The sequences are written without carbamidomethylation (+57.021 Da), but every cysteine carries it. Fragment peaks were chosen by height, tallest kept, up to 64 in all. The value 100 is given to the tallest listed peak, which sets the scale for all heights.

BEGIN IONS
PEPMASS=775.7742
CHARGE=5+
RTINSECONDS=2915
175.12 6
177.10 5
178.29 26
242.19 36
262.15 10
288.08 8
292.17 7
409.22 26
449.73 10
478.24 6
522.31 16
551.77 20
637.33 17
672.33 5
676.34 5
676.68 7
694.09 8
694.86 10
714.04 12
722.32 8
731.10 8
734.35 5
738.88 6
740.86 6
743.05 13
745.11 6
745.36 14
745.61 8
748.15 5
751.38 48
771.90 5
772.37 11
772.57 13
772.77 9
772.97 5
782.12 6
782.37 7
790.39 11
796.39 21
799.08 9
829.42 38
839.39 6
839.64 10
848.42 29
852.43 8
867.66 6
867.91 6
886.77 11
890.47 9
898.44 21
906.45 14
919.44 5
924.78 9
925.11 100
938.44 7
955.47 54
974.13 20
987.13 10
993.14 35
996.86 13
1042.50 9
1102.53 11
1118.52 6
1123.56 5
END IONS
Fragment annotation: 175.12 y1, 262.15 y2, 409.22 y3, 522.31 y4, 637.33 y5, 751.38 y6, 898.44 y7, 449.73 y7(2+), 955.47 y8, 478.24 y8(2+), 1102.53 y9, 551.77 y9(2+), 694.86 b12(2+), 852.43 b15(2+), 676.34 b18(3+), 714.04 b19(3+), 743.05 b20(3+), 796.39 b21(3+), 829.42 b22(3+), 848.42 b23(3+), 886.77 b24(3+), 925.11 b25(3+), 974.13 b26(3+), 993.14 b27(3+), 1118.52 b30(3+), 734.35 y6-17, 938.44 y8-17, 772.37 p-17(5+), 288.08 internal GN(deam)D, 676.68 b18(3+) isotope, 772.57 p-17(5+) isotope, 772.77 p-17(5+) 2nd isotope, 772.97 p-17(5+) 3rd isotope
First choice: YRENRPGYPAIAISDVSHISCVGN(deam)DFGFNDIFSR
Conf.: leaning
Runners-up: YRENRPGYPAIAISDVSHISCVGNDFGFNDIFSR at M+1 [doubtful]
Deamidation and a 13C precursor both add about 1 Da.
Protein: Phosphoheptose isomerase (gmhA, P63225) | Observed mass: 3873.835 Da

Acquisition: Taxon: Escherichia coli. Experimental condition: fraction: peptide SEC fraction 6. Cleaved with trypsin. The fragmentation method was HCD, and the measurements were made on Orbitrap Fusion Lumos.